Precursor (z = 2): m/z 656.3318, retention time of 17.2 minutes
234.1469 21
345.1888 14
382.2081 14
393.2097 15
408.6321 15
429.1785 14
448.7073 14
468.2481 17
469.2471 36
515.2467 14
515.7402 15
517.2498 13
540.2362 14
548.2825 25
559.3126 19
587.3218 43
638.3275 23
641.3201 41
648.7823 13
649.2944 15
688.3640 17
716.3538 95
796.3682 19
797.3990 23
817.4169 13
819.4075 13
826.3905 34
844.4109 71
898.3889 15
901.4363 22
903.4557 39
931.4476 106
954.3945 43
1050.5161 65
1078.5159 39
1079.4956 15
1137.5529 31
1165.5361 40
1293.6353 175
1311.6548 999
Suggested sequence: RDTITEQSFSK [0.99]
Monoisotopic mass: 1310.6466 Da; Bond coverage: 7 of 10
Fragment ions: 234.1469 y2 +SK, 468.2481 y4 +SF, 826.3905 y7 +TEQ, 587.3218 b5, 716.3538 b6 +E, 844.4109 b7 +Q, 931.4476 b8 +S, 1078.5159 b9 +F, 1165.5361 b10 +S, 1137.5529 y10-H2O, 469.2471 b4-NH3, 345.1888 a3, 688.3640 a6, 903.4557 a8, 1050.5161 a9, 1311.6548 parent

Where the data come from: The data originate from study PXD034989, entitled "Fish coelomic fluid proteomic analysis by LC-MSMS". Proteins were digested with trypsin. The instrument used was timsTOF Pro.